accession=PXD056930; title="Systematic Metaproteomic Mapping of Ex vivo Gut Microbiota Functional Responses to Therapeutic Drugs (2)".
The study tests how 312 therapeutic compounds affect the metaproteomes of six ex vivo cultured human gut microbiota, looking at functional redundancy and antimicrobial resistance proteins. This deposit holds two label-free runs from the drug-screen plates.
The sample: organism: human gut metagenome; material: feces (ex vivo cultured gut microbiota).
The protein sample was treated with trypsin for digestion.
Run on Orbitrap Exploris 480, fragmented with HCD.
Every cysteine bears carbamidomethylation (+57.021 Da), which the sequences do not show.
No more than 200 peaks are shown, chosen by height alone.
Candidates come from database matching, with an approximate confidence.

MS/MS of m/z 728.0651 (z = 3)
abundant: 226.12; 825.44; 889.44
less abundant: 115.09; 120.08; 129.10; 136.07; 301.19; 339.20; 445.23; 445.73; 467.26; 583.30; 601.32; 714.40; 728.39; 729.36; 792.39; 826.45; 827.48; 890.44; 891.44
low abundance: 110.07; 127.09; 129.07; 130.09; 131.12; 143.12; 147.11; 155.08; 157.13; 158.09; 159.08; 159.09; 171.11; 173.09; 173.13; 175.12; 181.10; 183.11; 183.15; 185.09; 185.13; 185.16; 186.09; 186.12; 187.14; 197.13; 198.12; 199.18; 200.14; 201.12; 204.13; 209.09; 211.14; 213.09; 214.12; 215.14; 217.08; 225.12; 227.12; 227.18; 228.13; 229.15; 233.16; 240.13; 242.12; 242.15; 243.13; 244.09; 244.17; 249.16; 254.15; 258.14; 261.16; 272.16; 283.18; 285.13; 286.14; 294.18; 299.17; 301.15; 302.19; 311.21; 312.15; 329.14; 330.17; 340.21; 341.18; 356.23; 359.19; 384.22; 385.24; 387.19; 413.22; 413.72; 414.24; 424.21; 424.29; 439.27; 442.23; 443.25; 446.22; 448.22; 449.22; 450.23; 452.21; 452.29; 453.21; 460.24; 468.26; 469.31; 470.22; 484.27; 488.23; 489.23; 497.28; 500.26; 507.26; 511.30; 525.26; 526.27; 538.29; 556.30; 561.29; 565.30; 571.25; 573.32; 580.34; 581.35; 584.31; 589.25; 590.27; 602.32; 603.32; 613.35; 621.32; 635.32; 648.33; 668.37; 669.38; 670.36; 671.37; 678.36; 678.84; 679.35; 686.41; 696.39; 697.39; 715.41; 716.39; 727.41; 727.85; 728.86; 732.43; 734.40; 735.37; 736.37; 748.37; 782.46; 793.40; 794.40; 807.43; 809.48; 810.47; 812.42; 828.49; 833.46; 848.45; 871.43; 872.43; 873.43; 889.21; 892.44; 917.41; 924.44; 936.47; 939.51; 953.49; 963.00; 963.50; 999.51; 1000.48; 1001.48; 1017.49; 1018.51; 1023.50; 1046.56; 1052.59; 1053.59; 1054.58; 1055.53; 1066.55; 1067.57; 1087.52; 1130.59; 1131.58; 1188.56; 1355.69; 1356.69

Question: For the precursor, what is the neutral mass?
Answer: 2181.173 Da [(m/z − 1.00728) × 3].

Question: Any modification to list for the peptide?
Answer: Yes (oxidation on M18).

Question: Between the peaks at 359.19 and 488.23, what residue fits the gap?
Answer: The gap comes to 129.04. The residue that fits is glutamate (E), residue mass 129.04.

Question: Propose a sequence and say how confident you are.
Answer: TGLSELILPQLQPGSSIM(+15.99)PGK
Confidence: very high

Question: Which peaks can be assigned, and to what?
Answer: 147.11 y1 +K; 204.13 y2 +G; 301.19 y3 +P; 448.22 y4 +M(+15.99); 648.33 y6 +SI; 735.37 y7 +S; 792.39 y8 +G; 889.44 y9 +P; 445.23 y9++; 1017.49 y10 +Q; 1130.59 y11 +L; 1355.69 y13 +PQ; 678.36 y13++; 159.08 b2 +TG; 272.16 b3 +L; 359.19 b4 +S; 488.23 b5 +E; 601.32 b6 +L; 714.40 b7 +I; 827.48 b8 +L; 1052.59 b10 +PQ; 129.10 y1-H2O; 130.09 y1-NH3; 186.12 y2-H2O; 283.18 y3-H2O; 384.22 y4-CH4SO; 671.37 y7-CH4SO; 728.39 y8-CH4SO; 825.44 y9-CH4SO; 871.43 y9-H2O; 413.22 y9-CH4SO++; 953.49 y10-CH4SO; 1000.48 y10-NH3; 621.32 y12-NH3++; 254.15 b3-H2O; 341.18 b4-H2O; 470.22 b5-H2O; 583.30 b6-H2O; 696.39 b7-H2O; 809.48 b8-H2O; 244.17 a3; 460.24 a5; 573.32 a6; 127.09 internal PG-CO; 143.12 internal GL-CO; 155.08 internal PG; 171.11 internal GL; 173.13 internal LS-CO; 183.11 internal LS-H2O; 183.15 internal LP-CO; 198.12 internal PQ-CO; 199.18 internal LI-CO; 201.12 internal LS; 211.14 internal LP; 215.14 internal EL-CO; 217.08 internal SE; 225.12 internal EL-H2O; 226.12 internal PQ; 227.18 internal LI; 240.13 internal GLS-H2O; 242.15 internal QL; 243.13 internal EL; 258.14 internal GLS; 329.14 internal PGSS; 339.20 internal LPQ; 387.19 internal GLSE; 442.23 internal PGSSI; 443.25 internal LSEL; 452.29 internal ILPQ; 467.26 internal PQLQ; 227.12 internal PQ M+1; 302.19 y3 M+1; 340.21 internal LPQ M+1; 413.72 y9-CH4SO++ M+1; 445.73 y9++ M+1; 446.22 y9++ M+2; 449.22 y4 M+1; 468.26 internal PQLQ M+1; 489.23 b5 M+1; 602.32 b6 M+1; 603.32 b6 M+2; 715.41 b7 M+1; 736.37 y7 M+1; 793.40 y8 M+1; 794.40 y8 M+2; 826.45 y9-CH4SO M+1; 872.43 y9-H2O M+1; 873.43 y9-H2O M+2; 890.44 y9 M+1; 891.44 y9 M+2; 892.44 y9 M+3; 1001.48 y10-NH3 M+1; 1053.59 b10 M+1; 1131.58 y11 M+1; 1356.69 y13 M+1

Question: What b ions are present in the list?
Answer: b2, b3, b4, b5, b6, b7, b8 and b10.

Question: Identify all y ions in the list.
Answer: y1, y2, y3, y4, y6, y7, y8, y9, y10, y11 and y13.